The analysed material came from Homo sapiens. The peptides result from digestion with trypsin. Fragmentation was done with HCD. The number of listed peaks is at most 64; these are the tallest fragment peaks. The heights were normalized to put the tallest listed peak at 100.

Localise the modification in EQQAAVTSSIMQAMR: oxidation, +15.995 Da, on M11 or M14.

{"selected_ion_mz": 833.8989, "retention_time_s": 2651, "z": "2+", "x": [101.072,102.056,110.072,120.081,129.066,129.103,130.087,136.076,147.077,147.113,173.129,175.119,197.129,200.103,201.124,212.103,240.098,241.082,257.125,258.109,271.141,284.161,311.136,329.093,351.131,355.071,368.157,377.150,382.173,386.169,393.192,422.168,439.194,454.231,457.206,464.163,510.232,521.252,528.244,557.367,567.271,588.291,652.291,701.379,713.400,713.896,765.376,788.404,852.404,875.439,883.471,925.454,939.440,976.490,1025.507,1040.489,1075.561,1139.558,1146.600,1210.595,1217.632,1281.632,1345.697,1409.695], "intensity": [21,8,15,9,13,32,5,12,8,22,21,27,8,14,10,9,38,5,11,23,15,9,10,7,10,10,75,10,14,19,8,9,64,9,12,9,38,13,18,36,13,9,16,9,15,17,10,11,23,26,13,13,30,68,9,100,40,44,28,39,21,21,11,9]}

Answer: M14 (EQQAAVTSSIMQAM[Oxidation]R). The evidence from y3 at 393.192 and y4 at 521.252 fits M14 and not M11.

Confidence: near certain
Interpreted peaks: imm. Q (101.072), a1 (102.056), int VT-CO (173.129), y1 (175.119), int QA (200.103), int VT (201.124), b2-H2O (240.098), b2-NH3 (241.082), int QQ (257.125), b2 (258.109), int QAA (271.141), b3-H2O (368.157), b3 (386.169), y3 (393.192), b4-H2O (439.194), b4 (457.206), b5-H2O (510.232), y4 (521.252), b5 (528.244), y5-CH4SO (588.291), y5 (652.291), y6-CH4SO (701.379), y6 (765.376), y7 (852.404), y8-CH4SO (875.439), y8 (939.440), y9-CH4SO (976.490), y9 (1040.489), y10-CH4SO (1075.561), y10 (1139.558), y11-CH4SO (1146.600), y11 (1210.595), y12-CH4SO (1217.632), y12 (1281.632), y13-CH4SO (1345.697), y13 (1409.695)